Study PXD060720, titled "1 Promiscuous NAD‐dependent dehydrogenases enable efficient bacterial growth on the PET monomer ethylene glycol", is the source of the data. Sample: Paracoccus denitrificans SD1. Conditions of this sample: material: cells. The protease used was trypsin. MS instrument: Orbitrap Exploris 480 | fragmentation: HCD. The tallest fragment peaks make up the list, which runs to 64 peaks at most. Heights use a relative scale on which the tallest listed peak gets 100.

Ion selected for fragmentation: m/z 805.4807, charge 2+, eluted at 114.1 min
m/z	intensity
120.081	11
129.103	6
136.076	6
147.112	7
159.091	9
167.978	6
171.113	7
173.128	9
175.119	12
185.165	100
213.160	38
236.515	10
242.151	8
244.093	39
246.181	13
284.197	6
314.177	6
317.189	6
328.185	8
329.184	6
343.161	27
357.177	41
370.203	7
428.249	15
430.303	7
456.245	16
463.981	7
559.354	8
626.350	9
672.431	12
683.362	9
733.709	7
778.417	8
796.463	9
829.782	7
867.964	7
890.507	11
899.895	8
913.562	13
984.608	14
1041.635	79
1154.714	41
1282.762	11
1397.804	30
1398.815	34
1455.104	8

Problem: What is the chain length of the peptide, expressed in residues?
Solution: Residues: 16.

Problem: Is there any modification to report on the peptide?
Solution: No modifications to list.

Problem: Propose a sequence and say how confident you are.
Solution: VIDGALGAQLLEAIVK
Match confidence: secure, 99%
Other contenders: none close

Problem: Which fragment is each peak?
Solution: y(1)+ 147.11, y(2)+ 246.18, y(4)+ 430.30, y(5)+ 559.35, y(6)+ 672.43, y(8)+ 913.56, y(9)+ 984.61, y(10)+ 1041.64, y(11)+ 1154.71, y(13)+ 1282.76, y(14)+ 1397.80, b(2)+ 213.16, b(3)+ 328.19, b(5)+ 456.25, b(7)+ 626.35, y(1)-H2O+ 129.10, a(2)+ 185.17, a(5)+ 428.25, prec-H2O++ 796.46, int LG 171.11, int QL 242.15, int DGA 244.09, int AIV 284.20, int IDGA 357.18, y(14)+ M+1 1398.82

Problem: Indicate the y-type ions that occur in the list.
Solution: y1, y2, y4, y5, y6, y8, y9, y10, y11, y13 and y14.

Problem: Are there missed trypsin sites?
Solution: There are none.

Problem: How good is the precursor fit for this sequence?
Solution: Theoretical m/z = 805.4798, thus error = +1.1 ppm.

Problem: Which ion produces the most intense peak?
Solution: The m/z 185.165 peak is a(2)+, meaning the first 2 residues (VI), charge 1+, minus CO.